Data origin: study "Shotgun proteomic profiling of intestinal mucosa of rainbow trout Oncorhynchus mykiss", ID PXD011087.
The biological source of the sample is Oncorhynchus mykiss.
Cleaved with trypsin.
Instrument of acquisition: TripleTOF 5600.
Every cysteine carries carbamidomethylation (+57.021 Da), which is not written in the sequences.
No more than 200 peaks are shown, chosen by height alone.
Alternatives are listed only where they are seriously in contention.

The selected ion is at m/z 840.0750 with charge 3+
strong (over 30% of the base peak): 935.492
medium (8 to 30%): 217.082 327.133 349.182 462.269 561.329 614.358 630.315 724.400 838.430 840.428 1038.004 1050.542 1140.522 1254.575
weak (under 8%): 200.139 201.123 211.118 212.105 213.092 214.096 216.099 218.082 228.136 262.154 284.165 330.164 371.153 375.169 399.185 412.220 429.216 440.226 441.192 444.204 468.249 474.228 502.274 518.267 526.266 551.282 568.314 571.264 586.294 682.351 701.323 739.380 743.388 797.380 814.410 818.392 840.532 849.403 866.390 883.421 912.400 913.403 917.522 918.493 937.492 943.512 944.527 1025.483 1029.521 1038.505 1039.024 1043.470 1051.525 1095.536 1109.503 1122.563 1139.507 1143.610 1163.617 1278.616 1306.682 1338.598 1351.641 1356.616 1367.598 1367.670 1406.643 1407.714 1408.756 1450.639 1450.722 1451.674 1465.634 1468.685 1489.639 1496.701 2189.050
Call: TDLNPDNLKGGDDLDPNYVISSR (99%)
Mods: none
Formula: C106H168N30O41
Precursor mass error: +1.9 ppm
Intensity explained: 55%
Observed mass: 2517.203 Da
Annotated peaks: 935.492 = y8, 1038.004 = y19²⁺, 217.082 = b2, 1050.542 = y9, 462.269 = y4, 561.329 = y5, 724.400 = y6, 838.430 = y7, 349.182 = y3, 1038.505 = y19²⁺+i, 330.164 = b3, 444.204 = b4, 468.249 = y8²⁺, 1051.525 = b10-NH3, 1278.616 = y11, 1163.617 = y10, 201.123 = internal-IS, 526.266 = b10-NH3²⁺, 228.136 = internal-LN, 200.139 = internal-LN-CO, 818.392 = y15²⁺, 866.390 = b8-NH3, 2189.050 = y20, 212.105 = internal-NP, 883.421 = b8, 1451.674 = b14-NH3, 262.154 = y2, 1338.598 = b13-NH3, 1468.685 = b14